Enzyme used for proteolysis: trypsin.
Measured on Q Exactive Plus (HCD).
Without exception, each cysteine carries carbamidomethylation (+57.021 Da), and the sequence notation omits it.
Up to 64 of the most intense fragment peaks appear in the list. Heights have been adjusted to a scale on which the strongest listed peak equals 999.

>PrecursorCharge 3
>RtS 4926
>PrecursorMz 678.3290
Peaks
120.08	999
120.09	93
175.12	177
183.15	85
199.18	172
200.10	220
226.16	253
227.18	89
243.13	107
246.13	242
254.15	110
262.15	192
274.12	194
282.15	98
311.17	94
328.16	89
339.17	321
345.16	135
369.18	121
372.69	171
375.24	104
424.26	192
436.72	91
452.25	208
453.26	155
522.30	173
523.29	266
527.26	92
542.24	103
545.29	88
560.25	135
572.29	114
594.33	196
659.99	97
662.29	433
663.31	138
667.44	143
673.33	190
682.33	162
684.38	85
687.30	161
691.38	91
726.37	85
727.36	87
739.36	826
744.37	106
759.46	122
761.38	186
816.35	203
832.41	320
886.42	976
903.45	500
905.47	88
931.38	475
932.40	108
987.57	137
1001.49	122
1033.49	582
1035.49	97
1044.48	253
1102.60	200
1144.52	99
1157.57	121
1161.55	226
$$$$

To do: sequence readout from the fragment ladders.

Precursor (3+) at m/z 678.3290: neutral mass 2031.965 Da.

y ions in order from the C-terminus, measured from water plus a proton (19.018):
y1 175.12: +156.10 = R
y2 262.15: +87.03 = S
y3 375.24: +113.09 = L/I
y4 522.30: +147.06 = F
y5 682.33: +160.03 = C(+57.02)
y6 739.36: +57.03 = G
y7 886.42: +147.06 = F
y8 1033.49: +147.07 = F
y9 1161.55: +128.06 = Q
From: last y ion; to: whole peptide (MH+); difference: 871.42 = a gap, left open

b series, N-terminal end first, starting from the mass of a proton (1.007):
b2 274.12: +273.11 = possibly C(+57.02) + L/I, or S + W (order not shown)
b3 345.16: +71.04 = A
b5 560.25: +215.09 = possibly N + T, or Q + S (order not shown)
b6 673.33: +113.08 = L/I
b7 744.37: +71.04 = A

Between the cleavages of b 744.37 and y 1161.55, by the precursor mass: 128.06 = Q

Sequence with mass gaps: <273.11>A<215.09>LAQQFFGCFLSR. Any L could be I.

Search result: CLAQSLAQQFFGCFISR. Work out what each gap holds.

273.11: C[Carbamidomethyl]L, 273.115 by calculation
215.09: QS, 215.091 by calculation
Calculated mass 2031.966 Da; observed 2031.965 Da.

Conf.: 99%
Explained peaks:
imm F	120.08
y(1)	175.12
int AQ	200.10
a(2)	246.13
y(2)	262.15
b(2)	274.12
int AQQ	328.16
b(3)	345.16
y(3)	375.24
y(4)	522.30
b(5)-H2O	542.24
b(5)	560.25
b(6)	673.33
y(5)	682.33
b(7)-H2O	726.37
y(6)	739.36
b(7)	744.37
y(7)	886.42
y(8)	1033.49
y(9)-NH3	1144.52
y(9)	1161.55